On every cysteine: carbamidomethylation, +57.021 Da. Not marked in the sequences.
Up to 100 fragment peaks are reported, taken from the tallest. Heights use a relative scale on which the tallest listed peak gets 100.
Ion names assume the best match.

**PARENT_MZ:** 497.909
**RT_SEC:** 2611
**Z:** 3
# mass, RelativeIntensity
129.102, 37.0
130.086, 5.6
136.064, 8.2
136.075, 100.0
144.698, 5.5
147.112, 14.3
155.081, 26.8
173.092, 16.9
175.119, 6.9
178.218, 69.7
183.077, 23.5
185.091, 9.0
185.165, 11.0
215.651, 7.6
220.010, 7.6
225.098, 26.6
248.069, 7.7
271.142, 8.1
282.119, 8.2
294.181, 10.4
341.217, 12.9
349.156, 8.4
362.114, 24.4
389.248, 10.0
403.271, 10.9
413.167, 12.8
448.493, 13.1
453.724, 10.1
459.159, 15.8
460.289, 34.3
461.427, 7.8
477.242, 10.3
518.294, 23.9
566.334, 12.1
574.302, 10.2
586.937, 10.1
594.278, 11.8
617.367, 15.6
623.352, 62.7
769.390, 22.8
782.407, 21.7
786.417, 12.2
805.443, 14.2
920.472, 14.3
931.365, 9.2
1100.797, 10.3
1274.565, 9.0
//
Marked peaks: 147.112 [y(1)], 518.294 [y(3)], 617.367 [y(4)], 805.443 [y(6)], 920.472 [y(7)], 248.069 [b(2)], 362.114 [b(3)], 459.159 [b(4)], 129.102 [y(1)-H2O], 130.086 [y(1)-NH3]
Peptide: CSNPLDTSVK[GG]EK
Match confidence: 99%
Elemental formula: C60H102N18O24S | Calculated mass: 1490.7035 Da | Matched intensity: 21% | Bond coverage: 8 of 11 | From protein: CTP synthase 1 (CTPS1, P17812) | Location: 218-229 | Organism: Homo sapiens | Observed mass: 1490.705 Da | Residues the ladder does not order: C1-S2, T7-S8, K10-E11

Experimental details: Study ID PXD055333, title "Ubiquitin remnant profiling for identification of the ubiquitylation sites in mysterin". In terms of species, the sample is from Homo sapiens. Sample details: strain: HEK293T; material: cells; genotype: mysterin RZ finger mutant (H4509A) overexpression; extract: K-ε-GG ubiquitin remnant peptide enrichment. Protein digestion was performed with trypsin. Run on Orbitrap Fusion Lumos, fragmented with HCD.